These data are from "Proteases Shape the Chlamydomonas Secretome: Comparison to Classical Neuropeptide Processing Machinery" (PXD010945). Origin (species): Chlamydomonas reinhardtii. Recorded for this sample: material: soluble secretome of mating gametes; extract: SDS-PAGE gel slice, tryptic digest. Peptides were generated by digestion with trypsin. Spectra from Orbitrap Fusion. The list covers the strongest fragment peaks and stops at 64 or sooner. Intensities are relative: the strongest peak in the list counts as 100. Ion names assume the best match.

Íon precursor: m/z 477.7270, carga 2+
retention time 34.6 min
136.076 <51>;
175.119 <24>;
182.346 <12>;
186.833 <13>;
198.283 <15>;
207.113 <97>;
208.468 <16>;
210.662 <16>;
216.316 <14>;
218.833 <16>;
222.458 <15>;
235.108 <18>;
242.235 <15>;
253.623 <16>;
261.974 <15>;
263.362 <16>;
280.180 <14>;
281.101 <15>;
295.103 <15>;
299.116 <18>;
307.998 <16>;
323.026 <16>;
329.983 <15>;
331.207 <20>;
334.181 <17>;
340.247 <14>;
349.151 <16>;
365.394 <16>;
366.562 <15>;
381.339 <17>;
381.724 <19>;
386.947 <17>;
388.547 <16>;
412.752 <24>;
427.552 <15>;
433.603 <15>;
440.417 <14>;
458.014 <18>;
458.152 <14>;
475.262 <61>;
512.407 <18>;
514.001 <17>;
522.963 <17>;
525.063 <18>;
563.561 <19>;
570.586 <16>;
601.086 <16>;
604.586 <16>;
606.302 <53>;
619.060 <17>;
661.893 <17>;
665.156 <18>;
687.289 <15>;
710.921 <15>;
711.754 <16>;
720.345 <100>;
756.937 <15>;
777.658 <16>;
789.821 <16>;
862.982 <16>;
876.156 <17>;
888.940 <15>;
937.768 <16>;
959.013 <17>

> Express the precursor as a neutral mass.
By the relation M = (m/z − 1.00728) × 2, M is 953.439 Da.

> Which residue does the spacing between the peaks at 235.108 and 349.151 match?
A gap of 114.043 fits asparagine (N), residue mass 114.043.

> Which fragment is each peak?
136.076 (Imm-Y), 175.119 (y(1)), 207.113 (a(2)), 235.108 (b(2)), 331.207 (y(3)), 349.151 (b(3)), 475.262 (y(5)), 606.302 (y(6)), 720.345 (y(7))

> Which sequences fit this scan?
1. AYNMGSGVR	99%

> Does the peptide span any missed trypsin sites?
It has none.

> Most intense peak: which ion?
Peak m/z 720.345 -> y(7): the last 7 residues (NMGSGVR), charge 1+.